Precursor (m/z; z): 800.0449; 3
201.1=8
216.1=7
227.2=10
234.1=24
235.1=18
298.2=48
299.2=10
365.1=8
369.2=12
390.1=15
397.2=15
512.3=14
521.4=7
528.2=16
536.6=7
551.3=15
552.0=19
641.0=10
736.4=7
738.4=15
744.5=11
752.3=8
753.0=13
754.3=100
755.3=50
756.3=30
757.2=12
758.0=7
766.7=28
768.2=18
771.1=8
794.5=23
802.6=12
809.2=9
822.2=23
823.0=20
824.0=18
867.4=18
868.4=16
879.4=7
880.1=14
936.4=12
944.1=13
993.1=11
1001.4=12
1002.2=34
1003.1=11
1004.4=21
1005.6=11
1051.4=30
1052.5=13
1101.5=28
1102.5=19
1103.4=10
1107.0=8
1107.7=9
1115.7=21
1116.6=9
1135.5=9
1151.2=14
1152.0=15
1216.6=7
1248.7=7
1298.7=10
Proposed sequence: PAEVDEDGKEINPHIPEYMSK
Confidence in the match: firm, 99%
Modifications: none; Theoretical neutral mass: 2397.1158 Da; Precursor mass error: -1.2 ppm; Backbone bonds with an ion: 14 of 20; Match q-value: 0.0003; Precursor neutral mass: 2397.113 Da; Specificity: one end was not made by the enzyme; Order not fixed by the main ion series: G8-N12, P16-E17, S20-K21
Fragment matches:
216.1 → y2-H2O
234.1 → y2
298.2 → b3
365.1 → y3
369.2 → a4
397.2 → b4
512.3 → b5
528.2 → y4
551.3 → y9++
736.4 → y6-H2O
754.3 → y6
755.3 → y6 M+1
822.2 → y14++
867.4 → y7
879.4 → y15++
936.4 → b17++
944.1 → y16++
1001.4 → y17++
1004.4 → y8
1005.6 → y8 M+1
1051.4 → y18++
1101.5 → y9
1102.5 → y9 M+1
1115.7 → y19++
1151.2 → y20++

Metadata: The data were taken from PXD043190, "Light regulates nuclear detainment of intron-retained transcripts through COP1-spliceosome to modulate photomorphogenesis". In terms of species, the sample is from Arabidopsis thaliana. Recorded for this sample: genotype: DCS5 overexpression (YFP tag); treatment: immunoprecipitation bait DCS5 (YFP tag). Digested with trypsin. The instrument was Orbitrap Fusion, and the fragmentation method was HCD. MS2 resolution: low (0.5 m/z tolerance).